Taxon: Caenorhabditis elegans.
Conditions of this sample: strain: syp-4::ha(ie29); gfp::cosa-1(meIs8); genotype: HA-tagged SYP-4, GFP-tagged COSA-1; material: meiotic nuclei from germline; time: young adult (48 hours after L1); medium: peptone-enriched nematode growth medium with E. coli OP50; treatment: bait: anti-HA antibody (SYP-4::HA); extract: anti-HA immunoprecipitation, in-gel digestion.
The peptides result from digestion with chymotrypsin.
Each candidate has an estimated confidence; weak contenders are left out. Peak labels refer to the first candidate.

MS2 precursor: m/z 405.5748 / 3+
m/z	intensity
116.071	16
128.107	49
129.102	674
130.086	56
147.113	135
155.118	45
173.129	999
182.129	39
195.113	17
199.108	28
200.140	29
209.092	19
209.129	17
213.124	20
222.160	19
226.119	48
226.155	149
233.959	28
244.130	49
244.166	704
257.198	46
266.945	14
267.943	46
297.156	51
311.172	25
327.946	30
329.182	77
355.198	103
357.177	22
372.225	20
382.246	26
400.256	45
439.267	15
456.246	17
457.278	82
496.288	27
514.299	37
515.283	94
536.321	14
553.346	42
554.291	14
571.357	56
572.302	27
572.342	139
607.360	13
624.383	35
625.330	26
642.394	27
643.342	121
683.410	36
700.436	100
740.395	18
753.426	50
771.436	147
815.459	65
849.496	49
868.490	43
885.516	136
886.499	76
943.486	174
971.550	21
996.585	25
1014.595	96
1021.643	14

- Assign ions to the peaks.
  129.102	y1-H2O
130.086	y1-NH3
147.113	y1
173.129	a2
200.140	int(KA)
226.155	y2-H2O
244.130	int(DK)
244.166	y2
257.198	int(KK)
311.172	int(KAE-H2O)
329.182	int(KAE)
355.198	y3-H2O
372.225	int(DKK)
382.246	b4-H2O
400.256	b4
457.278	int(KKAE)
515.283	b5
572.342	y5
683.410	y6-NH3
700.436	y6
815.459	y7
868.490	y8-H2O
886.499	y8
971.550	b9
996.585	y9-H2O
1014.595	y9

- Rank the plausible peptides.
  SIKADKKAEPK
Posterior probability: 99%
Other contenders: none

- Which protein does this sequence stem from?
  NADH-cytochrome b5 reductase (hpo-19, O16521), residues 166 to 176.